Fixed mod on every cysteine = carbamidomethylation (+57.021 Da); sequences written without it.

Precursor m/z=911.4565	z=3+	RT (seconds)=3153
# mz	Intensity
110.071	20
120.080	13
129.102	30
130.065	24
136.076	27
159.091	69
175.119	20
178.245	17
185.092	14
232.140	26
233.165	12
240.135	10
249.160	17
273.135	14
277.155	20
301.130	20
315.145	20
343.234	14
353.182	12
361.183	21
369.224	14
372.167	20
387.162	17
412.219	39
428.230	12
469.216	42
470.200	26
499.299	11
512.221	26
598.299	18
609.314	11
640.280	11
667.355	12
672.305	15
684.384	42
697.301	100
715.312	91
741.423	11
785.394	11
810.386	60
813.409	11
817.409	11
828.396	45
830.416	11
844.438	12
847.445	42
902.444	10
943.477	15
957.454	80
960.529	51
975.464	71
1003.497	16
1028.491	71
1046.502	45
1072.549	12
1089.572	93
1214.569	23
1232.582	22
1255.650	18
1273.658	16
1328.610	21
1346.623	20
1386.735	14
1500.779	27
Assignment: unidentified

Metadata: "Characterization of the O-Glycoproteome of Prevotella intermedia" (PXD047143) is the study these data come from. Organism(s): Prevotella intermedia ATCC 25611 = DSM 20706. The proteins had been digested by trypsin. Recorded on Orbitrap Fusion Lumos.